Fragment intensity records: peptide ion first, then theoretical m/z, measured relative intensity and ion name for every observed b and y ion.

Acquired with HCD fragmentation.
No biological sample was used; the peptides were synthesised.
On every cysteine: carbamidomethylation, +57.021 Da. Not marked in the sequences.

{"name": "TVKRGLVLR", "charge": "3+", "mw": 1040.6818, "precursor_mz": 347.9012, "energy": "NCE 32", "mz": [175.119,201.123,288.203,357.243,387.271,421.290,434.292,470.824,500.355,557.377], "intensity": [28,2,8,10,8,100,2,44,2,16], "annotation": ["y1","b2","y2","y6++","y3","y7++","b8++","y8++","y4","y5"]}

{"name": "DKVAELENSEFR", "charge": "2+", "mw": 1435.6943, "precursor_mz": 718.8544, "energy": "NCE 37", "mz": [175.119,244.129,322.187,343.198,414.235,451.230,538.262,543.277,652.305,656.361,661.341,781.348,894.432,1023.474,1094.511,1193.580], "intensity": [25,60,47,45,10,5,9,4,31,2,1,28,45,34,100,44], "annotation": ["y1","b2","y2","b3","b4","y3","y4","b5","y5","b6","y11++","y6","y7","y8","y9","y10"]}

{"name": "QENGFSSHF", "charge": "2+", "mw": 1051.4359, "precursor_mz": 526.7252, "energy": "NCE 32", "mz": [166.086,258.108,303.145,312.642,390.177,429.173,444.186,477.209,624.278,681.299,795.342,924.385], "intensity": [25,19,66,2,33,2,16,100,30,41,49,11], "annotation": ["y1","b2","y2","y5++","y3","b4","b8++","y4","y5","y6","y7","y8"]}

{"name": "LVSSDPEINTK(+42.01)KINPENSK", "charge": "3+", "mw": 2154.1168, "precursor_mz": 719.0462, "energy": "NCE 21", "mz": [213.160,300.192,502.251,574.283,657.854,827.444,884.957,928.473,971.989,1021.524], "intensity": [17,2,4,1,1,26,6,10,100,5], "annotation": ["b2","b3","b5","y5","y11++","y14++","y15++","y16++","y17++","y18++"]}

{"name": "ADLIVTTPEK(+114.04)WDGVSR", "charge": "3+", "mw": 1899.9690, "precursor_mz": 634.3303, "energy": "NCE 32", "mz": [175.119,187.071,262.151,300.155,361.219,413.239,418.241,481.246,512.308,533.268,545.767,594.294,644.818,695.341,719.347,744.876,961.485,1090.528,1187.580,1288.628,1389.676], "intensity": [2,9,6,40,1,9,25,3,2,14,2,100,23,5,26,7,13,5,45,7,6], "annotation": ["y1","b2","y2","b3","y3","b4","y4","y7++","b5","y5","y8++","y9++","y10++","y11++","y6","y12++","y7","y8","y9","y10","y11"]}

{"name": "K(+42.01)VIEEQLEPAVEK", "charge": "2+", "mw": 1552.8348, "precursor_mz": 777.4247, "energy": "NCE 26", "mz": [147.113,270.181,276.155,375.224,383.265,446.261,512.308,521.774,543.314,641.350,642.838,672.356,769.409,785.440,882.493,913.499,1011.536,1042.542,1171.584,1179.626,1278.694,1284.668,1383.737], "intensity": [4,83,17,8,34,2,17,1,89,9,5,26,11,22,12,22,17,38,64,2,4,100,7], "annotation": ["y1","b2","y2","y3","b3","y4","b4","y9++","y5","b5","y11++","y6","b6","y7","b7","y8","b8","y9","y10","b10","b11","y11","y12"]}

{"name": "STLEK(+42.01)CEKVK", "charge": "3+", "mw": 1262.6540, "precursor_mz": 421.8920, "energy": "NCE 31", "mz": [147.113,189.087,246.181,332.178,374.276,417.231,481.752,503.319,538.294,588.818,663.349,833.455,962.498], "intensity": [52,50,28,3,25,61,68,23,100,12,75,79,48], "annotation": ["y1","b2","y2","y5++","y3","y6++","y7++","y4","y8++","y9++","y5","y6","y7"]}

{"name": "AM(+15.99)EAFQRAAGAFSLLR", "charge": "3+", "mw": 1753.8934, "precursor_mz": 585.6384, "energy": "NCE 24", "mz": [219.080,318.197,348.122,401.287,419.159,425.697,461.216,488.319,496.735,525.245,531.314,560.764,595.344,634.298,635.388,668.878,704.396,706.425,763.446,768.918,834.483,842.435,905.520,1120.520], "intensity": [15,2,8,1,5,4,8,6,9,5,5,6,10,2,8,26,30,3,16,100,4,2,1,1], "annotation": ["b2","y5++","b3","y3","b4","b7++","b8++","y4","b9++","b10++","y10++","b11++","y11++","b12++","y5","y12++","y13++","y6","y7","y14++","y8","y15++","y9","b11"]}

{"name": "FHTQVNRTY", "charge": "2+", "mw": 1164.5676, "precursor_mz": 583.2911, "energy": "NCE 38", "mz": [182.081,283.129,285.135,386.182,439.230,492.754,509.757,553.273,652.341,780.400,881.448,1018.506], "intensity": [2,2,84,6,3,2,13,9,12,34,100,2], "annotation": ["y1","y2","b2","b3","y3","b8++","y8++","y4","y5","y6","y7","y8"]}

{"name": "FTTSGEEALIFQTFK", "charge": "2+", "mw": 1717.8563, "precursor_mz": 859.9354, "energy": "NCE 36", "mz": [147.113,249.123,294.181,395.229,523.287,613.327,670.356,783.440,786.401,823.347,896.524,967.561,1049.515,1096.604,1225.646,1282.668,1369.700,1470.747], "intensity": [28,39,34,56,33,8,100,46,2,3,30,26,2,19,6,13,12,5], "annotation": ["y1","b2","y2","y3","y4","y10++","y5","y6","y14++","b8","y7","y8","b10","y9","y10","y11","y12","y13"]}

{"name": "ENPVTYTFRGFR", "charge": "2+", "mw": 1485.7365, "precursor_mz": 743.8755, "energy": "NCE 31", "mz": [175.119,244.093,322.187,341.146,379.209,440.214,473.748,524.272,535.310,541.262,622.333,679.354,682.378,783.426,946.489,1047.537,1108.542,1146.605,1243.658,1312.632], "intensity": [33,31,2,10,12,5,4,4,3,2,100,74,2,5,8,18,4,3,6,10], "annotation": ["y1","b2","y2","b3","y3","b4","y7++","y8++","y4","b5","y10++","y11++","y5","y6","y7","y8","b9","y9","y10","b11"]}

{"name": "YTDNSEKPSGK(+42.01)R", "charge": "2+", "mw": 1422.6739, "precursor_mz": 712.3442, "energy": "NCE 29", "mz": [175.119,265.118,380.145,402.246,465.754,489.278,494.188,522.775,580.289,581.220,586.331,630.813,710.263,714.426,838.358,843.468,930.500,1044.543,1159.570,1249.570,1260.618], "intensity": [8,7,5,3,3,5,5,27,31,7,100,27,6,26,5,13,11,6,13,2,1], "annotation": ["y1","b2","b3","y3","y8++","y4","b4","y9++","y10++","b5","y5","y11++","b6","y6","b7","y7","y8","y9","y10","b11","y11"]}